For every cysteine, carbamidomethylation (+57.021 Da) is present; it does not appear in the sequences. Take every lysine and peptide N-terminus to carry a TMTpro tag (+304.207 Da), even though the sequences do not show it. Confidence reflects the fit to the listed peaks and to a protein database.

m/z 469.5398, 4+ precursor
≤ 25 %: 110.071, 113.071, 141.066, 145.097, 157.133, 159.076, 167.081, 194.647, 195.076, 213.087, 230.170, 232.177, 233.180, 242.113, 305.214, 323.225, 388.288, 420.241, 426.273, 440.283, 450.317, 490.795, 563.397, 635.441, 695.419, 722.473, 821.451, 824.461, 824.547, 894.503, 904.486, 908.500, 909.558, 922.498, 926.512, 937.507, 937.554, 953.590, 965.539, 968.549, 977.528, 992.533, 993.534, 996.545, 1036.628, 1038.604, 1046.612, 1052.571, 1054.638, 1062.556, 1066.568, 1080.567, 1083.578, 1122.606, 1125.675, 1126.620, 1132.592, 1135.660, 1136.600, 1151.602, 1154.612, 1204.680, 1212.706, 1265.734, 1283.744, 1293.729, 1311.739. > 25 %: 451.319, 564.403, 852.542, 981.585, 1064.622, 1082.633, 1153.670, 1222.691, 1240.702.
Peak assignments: y1 = 451.319; b6-H2O = 1222.691; b3 = 981.585; b6 = 1240.702; b4 = 1082.633; y2 = 564.403; b5 = 1153.670; b4-H2O = 1064.622; b2 = 852.542; b7 = 1311.739; b7-H2O = 1293.729; a7 = 1283.744; a6 = 1212.706; a5 = 1125.675; tag ion = 305.214; y3 = 635.441; a3 = 953.590; b1 = 420.241; a4 = 1054.638; y4 = 722.473; b5-H2O = 1135.660; AS internal = 159.076; AS-H2O internal = 141.066; a2 = 824.547
Assignment: DKETASAIK
Est. probability: 0.99
Modified residues: only the fixed ones | Elemental formula: C64[13C]21H146N14[15N]6O25 | Precursor mass error: +0.3 ppm | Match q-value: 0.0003

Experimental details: Species of origin: Rattus norvegicus. Recorded for this sample: material: hippocampus; time: aged (70 weeks old at start); tmt mix: ethanol gavage and water gavage rats; fraction: 17. The sample was digested using trypsin. The data come from Q Exactive HF.